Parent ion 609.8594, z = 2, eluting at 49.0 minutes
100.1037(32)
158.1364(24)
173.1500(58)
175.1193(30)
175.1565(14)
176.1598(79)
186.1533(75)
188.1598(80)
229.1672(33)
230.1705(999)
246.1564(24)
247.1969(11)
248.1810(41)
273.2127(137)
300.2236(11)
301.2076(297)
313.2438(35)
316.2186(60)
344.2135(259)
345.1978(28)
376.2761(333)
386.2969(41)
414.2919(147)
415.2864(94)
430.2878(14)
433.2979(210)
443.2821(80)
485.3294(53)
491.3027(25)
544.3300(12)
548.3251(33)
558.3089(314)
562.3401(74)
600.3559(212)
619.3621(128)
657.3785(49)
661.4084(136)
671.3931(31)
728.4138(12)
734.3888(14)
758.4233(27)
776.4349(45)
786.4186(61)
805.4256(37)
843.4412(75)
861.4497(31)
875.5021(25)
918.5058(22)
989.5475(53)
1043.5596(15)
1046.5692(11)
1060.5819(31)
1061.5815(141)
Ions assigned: cleaved tag at 230.17; a1 at 273.21; b1 at 301.21; y1 at 376.28; a2 at 386.30; b2 at 414.29; b3 at 485.33; y2 at 491.30; y3 at 548.33; b4 at 600.36; y4 at 619.36; b5 at 671.39; b6 at 728.41; y5 at 734.39; y6 at 805.43; b7 at 843.44; y7 at 918.51
Call: (+229.16)-ALADAGDK(+229.16) - very high, 99%
Mods: a TMT 6/10/11-plex tag on the N-terminus and a TMT 6/10/11-plex tag on K8
Formula: C47[13C]8H93N11[15N]2O17
Calculated monoisotopic mass: 1217.7021 Da
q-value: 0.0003
Protein match: Ubiquitin (EMIHUDRAFT_436615, R1DZ00)
Position in protein: 165-172
Observed mass: 1217.704 Da

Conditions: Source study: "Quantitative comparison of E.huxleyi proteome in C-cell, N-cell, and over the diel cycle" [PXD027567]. Sample origin: Emiliania huxleyi. The proteins were cleaved with trypsin. Acquired on Q Exactive HF with HCD.